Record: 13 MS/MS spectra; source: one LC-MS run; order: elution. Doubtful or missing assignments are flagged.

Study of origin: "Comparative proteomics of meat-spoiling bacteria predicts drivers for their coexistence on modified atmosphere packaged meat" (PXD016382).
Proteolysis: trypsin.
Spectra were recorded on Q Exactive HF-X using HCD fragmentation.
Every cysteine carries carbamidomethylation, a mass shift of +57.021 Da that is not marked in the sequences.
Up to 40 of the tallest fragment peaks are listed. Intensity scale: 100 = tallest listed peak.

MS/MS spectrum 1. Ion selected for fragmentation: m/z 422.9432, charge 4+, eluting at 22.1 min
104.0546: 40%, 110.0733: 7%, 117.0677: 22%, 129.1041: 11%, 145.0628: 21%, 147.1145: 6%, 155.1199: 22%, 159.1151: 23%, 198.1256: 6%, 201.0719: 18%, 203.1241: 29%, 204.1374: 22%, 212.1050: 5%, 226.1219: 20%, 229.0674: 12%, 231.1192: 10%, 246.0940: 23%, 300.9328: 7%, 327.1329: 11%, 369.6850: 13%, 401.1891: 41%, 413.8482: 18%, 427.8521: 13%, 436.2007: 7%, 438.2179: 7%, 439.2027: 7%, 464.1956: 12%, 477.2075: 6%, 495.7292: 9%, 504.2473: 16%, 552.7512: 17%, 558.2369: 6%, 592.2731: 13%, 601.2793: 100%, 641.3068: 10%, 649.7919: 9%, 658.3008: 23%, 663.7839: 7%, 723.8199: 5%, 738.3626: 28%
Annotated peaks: none made
Candidate sequences: unidentified

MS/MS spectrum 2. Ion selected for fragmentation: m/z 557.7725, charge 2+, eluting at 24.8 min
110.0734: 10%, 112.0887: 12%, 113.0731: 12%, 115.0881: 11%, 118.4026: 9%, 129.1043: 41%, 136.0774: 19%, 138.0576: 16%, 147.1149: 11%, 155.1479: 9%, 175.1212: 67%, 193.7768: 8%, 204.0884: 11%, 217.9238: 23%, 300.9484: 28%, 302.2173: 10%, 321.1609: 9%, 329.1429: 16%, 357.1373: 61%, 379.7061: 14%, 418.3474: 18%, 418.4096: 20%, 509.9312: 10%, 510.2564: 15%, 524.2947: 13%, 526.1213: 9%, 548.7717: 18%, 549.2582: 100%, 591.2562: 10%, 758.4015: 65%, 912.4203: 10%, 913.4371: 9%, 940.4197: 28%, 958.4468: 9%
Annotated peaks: none made
Candidate sequences: no reliable match

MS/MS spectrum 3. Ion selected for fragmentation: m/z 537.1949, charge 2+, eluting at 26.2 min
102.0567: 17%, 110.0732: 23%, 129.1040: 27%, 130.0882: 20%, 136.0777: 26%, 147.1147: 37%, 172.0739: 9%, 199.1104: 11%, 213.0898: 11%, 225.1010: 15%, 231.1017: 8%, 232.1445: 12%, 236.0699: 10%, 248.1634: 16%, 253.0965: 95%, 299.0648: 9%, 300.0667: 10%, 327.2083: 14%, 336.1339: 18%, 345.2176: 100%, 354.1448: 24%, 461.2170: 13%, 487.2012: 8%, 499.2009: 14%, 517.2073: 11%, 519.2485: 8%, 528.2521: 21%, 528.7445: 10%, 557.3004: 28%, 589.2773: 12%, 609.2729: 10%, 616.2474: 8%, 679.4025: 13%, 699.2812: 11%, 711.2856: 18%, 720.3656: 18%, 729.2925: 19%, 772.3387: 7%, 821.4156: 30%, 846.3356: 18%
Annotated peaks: none made
Candidate sequences: not identified

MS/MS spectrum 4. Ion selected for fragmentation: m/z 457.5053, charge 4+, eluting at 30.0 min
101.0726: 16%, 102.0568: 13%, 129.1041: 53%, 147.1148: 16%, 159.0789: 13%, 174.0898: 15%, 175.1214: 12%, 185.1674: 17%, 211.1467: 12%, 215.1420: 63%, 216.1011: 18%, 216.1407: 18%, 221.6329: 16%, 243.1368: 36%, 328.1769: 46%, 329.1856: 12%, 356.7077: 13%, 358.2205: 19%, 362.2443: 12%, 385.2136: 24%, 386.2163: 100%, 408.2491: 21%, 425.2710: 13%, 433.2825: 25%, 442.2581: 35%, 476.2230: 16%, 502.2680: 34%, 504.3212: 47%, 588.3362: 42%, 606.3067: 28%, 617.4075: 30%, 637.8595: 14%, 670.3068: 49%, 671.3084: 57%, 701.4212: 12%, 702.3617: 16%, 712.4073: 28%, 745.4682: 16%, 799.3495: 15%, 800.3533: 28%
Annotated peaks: none made
Candidate sequences: no reliable match

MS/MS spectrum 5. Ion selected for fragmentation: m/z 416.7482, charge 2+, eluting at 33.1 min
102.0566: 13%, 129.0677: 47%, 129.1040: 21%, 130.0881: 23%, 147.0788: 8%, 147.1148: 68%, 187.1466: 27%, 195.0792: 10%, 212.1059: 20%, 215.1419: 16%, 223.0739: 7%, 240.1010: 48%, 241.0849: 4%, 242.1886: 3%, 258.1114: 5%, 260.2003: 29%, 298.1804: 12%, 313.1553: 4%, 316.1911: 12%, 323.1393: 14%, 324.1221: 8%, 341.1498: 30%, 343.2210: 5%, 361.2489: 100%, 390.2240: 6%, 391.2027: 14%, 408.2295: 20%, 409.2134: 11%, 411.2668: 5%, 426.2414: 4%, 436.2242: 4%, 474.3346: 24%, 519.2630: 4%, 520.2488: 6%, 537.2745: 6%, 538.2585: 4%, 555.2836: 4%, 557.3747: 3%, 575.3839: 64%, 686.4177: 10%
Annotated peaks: a1+ (102.0566); y1-H2O+ (129.1040); y1-NH3+ (130.0881); y1+ (147.1148); internal TI-CO (187.1466); internal TI (215.1419); b2-H2O+ (240.1010); b2-NH3+ (241.0849); y2-H2O+ (242.1886); b2+ (258.1114); y2+ (260.2003); internal TIT-H2O (298.1804); internal TIT (316.1911); b3-H2O+ (341.1498); y6-H2O++ (343.2210); y3+ (361.2489); y4+ (474.3346); b5-H2O+ (555.2836); y5-H2O+ (557.3747); y5+ (575.3839); y6-NH3+ (686.4177)
Candidate sequences:
1) EQTITIK (confidence 95%)

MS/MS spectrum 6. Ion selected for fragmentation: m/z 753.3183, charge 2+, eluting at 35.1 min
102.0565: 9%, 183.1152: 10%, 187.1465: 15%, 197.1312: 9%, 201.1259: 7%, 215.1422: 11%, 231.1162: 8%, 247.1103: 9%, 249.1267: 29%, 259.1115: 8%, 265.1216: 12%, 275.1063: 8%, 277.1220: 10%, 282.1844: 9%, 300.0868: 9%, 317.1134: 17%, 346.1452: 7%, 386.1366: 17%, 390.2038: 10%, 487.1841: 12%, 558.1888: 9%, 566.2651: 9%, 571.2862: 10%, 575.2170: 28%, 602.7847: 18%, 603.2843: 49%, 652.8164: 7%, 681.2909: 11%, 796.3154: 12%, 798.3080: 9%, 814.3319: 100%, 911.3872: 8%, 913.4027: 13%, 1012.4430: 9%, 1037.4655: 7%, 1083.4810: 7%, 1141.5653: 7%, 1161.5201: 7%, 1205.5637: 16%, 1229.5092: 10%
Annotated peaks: none made
Candidate sequences: none found

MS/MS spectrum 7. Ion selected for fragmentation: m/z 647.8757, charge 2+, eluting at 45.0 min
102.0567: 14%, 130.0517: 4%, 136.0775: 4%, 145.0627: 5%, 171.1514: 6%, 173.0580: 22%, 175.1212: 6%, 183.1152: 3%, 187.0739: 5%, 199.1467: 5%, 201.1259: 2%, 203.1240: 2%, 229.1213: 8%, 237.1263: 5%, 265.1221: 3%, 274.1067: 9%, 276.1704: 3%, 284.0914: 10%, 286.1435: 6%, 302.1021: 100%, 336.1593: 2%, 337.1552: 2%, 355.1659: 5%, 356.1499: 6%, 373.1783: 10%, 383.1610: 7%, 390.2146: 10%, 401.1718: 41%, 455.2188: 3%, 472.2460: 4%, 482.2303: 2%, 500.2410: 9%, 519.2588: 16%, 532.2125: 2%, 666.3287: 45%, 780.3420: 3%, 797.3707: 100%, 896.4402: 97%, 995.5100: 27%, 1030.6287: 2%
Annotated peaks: none made
Candidate sequences: unknown

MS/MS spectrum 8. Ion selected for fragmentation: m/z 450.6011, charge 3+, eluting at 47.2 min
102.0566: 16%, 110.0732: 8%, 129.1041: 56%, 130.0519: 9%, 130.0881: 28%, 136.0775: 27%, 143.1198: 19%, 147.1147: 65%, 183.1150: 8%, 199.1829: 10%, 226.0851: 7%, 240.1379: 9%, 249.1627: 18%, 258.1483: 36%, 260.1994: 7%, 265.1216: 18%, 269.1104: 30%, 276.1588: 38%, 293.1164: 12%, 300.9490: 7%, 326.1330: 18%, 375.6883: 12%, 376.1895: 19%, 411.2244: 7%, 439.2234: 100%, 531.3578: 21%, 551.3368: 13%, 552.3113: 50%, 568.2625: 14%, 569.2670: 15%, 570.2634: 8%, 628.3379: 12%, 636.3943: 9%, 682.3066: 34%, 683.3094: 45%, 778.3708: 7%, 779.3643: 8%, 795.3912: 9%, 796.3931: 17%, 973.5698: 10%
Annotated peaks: none made
Candidate sequences: not identified

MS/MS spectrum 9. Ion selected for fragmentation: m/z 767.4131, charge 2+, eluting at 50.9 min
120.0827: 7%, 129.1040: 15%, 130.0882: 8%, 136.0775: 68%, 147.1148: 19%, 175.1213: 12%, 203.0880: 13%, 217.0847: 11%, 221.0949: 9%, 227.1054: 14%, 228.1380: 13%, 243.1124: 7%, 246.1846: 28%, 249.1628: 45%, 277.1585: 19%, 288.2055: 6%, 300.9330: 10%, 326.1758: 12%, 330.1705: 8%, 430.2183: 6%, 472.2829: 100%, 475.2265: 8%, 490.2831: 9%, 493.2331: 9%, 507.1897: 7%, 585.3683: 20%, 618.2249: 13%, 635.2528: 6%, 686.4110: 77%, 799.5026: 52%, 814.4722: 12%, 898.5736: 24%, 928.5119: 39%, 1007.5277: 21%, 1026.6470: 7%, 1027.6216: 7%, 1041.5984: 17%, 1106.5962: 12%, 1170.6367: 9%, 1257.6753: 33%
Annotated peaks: none made
Candidate sequences: unassigned

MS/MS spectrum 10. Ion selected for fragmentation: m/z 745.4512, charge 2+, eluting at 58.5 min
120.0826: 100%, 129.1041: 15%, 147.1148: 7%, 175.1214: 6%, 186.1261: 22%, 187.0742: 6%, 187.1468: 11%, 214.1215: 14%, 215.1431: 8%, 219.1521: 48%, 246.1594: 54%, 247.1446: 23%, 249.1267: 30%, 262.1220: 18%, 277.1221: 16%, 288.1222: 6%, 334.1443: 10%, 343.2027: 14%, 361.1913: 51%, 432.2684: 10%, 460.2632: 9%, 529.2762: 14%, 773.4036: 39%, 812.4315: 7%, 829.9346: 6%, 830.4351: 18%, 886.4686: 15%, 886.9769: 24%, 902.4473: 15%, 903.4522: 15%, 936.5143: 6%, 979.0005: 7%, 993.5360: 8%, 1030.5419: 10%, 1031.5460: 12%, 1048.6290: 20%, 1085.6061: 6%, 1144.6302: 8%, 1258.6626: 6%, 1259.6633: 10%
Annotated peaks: y1+ (175.1214); a2+ (187.1468); b2+ (215.1431); b3+ (343.2027); y10+ (1048.6290)
Candidate sequences:
1) TIQVPLPADIPLGR (confidence 35%)

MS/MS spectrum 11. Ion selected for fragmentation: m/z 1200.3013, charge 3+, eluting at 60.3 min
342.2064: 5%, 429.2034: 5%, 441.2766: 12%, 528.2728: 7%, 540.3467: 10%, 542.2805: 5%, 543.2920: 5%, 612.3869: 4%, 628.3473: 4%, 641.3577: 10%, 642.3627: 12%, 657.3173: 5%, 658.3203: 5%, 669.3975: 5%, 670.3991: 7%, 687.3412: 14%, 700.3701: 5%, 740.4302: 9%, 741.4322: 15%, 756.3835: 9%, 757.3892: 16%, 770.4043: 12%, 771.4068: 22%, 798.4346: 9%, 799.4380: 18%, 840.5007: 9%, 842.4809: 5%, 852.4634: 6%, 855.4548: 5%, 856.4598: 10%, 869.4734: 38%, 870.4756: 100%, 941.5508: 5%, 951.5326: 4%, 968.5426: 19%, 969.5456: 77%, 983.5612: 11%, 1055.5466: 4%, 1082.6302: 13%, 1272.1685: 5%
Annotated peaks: none made
Candidate sequences: not identified

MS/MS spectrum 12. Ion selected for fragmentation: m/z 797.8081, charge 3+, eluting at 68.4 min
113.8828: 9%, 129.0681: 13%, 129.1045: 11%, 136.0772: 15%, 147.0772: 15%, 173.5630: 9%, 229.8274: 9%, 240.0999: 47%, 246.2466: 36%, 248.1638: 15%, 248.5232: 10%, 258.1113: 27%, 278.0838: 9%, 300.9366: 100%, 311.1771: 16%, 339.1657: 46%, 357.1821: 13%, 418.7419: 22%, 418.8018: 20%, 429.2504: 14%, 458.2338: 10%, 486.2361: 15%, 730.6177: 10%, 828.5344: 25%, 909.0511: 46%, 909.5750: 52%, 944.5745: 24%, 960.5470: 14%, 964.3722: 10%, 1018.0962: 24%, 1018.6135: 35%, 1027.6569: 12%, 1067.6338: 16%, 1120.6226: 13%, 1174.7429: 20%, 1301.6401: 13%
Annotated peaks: y1-H2O+ (129.1045); b2-H2O+ (240.0999); y2+ (248.1638); b2+ (258.1113); b3-H2O+ (339.1657); b3+ (357.1821); internal FAPL (429.2504); b4-H2O+ (486.2361); y8+ (828.5344); y17++ (909.0511); y18++ (944.5745); y19++ (1018.0962); y10+ (1027.6569); y20++ (1067.6338); y11+ (1174.7429)
Candidate sequences:
1) EQVFAPLFATLFAKPTIGIVTK (confidence 90%)

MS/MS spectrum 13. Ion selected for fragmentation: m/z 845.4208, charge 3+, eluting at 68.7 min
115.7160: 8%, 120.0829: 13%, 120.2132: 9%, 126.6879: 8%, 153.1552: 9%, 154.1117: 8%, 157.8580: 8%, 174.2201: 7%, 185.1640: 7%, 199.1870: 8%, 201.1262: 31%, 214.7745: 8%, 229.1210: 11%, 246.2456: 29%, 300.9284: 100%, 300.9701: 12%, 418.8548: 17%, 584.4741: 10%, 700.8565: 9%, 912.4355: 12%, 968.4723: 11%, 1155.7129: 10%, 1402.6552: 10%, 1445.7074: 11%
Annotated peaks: none made
Candidate sequences: no reliable match